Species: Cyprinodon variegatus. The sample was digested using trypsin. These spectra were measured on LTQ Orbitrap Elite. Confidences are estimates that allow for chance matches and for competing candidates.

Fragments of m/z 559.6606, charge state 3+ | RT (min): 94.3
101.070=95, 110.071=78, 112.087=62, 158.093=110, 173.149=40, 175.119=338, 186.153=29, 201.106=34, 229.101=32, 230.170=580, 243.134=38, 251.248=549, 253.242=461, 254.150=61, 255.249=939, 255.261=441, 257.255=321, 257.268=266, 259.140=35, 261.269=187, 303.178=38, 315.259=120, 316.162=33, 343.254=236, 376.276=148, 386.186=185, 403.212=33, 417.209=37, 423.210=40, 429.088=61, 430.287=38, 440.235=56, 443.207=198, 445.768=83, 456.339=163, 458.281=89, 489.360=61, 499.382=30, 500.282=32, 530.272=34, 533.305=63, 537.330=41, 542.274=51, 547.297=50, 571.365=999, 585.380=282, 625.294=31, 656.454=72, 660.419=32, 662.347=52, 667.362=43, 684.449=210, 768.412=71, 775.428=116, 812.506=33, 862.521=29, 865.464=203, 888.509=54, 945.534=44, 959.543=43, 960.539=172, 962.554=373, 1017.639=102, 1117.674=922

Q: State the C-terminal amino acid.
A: R = arginine.

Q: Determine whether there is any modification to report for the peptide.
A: Yes, this peptide carries a TMT 6/10/11-plex tag on the N-terminus.

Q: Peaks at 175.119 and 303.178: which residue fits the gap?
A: Observed 128.059, residue mass 128.059, matched to glutamine (Q).

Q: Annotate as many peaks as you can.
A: 175.119 [y1+], 303.178 [y2+], 440.235 [y3+], 667.362 [y5+], 768.412 [y6+], 865.464 [y7+], 343.254 [b1+], 456.339 [b2+], 571.365 [b3+], 684.449 [b4+], 812.506 [b5+], 158.093 [y1-NH3+], 423.210 [y3-NH3+], 315.259 [a1+], 656.454 [a4+], 101.070 [imm. Q], 110.071 [imm. H], 112.087 [imm. R-NH3], 230.170 [cleaved tag]

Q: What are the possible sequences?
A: [+229.1629]-ILDIQPTNIHQR
Match probability: 99%